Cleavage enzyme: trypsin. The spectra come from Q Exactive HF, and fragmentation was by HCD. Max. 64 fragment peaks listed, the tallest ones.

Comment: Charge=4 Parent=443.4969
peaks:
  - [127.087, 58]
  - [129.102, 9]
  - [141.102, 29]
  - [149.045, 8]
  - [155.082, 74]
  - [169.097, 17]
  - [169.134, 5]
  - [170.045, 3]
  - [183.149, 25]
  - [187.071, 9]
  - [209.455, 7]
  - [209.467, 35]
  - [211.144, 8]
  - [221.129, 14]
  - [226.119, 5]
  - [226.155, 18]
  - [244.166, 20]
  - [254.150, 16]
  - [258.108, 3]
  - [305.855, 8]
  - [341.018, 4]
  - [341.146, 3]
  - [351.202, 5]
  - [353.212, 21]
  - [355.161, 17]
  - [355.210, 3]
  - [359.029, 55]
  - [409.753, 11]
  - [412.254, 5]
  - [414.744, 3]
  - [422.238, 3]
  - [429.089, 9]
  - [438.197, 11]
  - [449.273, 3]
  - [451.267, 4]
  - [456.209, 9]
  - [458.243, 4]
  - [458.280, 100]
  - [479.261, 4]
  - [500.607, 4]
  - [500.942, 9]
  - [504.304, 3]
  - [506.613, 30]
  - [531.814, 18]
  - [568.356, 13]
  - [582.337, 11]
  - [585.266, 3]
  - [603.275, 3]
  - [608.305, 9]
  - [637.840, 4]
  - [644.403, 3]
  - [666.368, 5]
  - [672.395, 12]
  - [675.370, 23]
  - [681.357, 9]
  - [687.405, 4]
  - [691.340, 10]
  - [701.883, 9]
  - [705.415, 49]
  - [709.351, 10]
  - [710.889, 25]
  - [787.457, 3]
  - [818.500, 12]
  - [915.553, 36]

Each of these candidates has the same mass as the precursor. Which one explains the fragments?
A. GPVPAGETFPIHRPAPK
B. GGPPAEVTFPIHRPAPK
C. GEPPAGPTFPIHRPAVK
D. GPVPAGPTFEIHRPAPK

A, which is GPVPAGETFPIHRPAPK.

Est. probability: 0.99
Fragment ions: 127.087 is a_2, 129.102 is y_1-H2O, 141.102 is int PA-CO, 155.082 is b_2, 169.097 is int PA, 183.149 is int PI-CO, 187.071 is int GE, 211.144 is int PI, 226.119 is int PAG, 226.155 is a_3, 244.166 is y_2, 254.150 is b_3, 258.108 is int AGE, 305.855 is y_8(3+), 351.202 is b_4, 353.212 is y_6(2+), 355.161 is int PAGE, 409.753 is y_7(2+), 412.254 is y_4, 422.238 is b_5, 451.267 is a_6, 456.209 is int PAGET, 458.280 is y_8(2+), 479.261 is b_6, 504.304 is int PIHR, 506.613 is y_14(3+), 531.814 is y_9(2+), 568.356 is y_5, 582.337 is y_10(2+), 603.275 is int PAGETF, 608.305 is b_7, 666.368 is y_12-H2O(2+), 672.395 is int PIHRPA, 675.370 is y_12(2+), 681.357 is a_8, 691.340 is b_8-H2O, 701.883 is y_13-H2O(2+), 705.415 is y_6, 709.351 is b_8, 710.889 is y_13(2+), 818.500 is y_7, 915.553 is y_8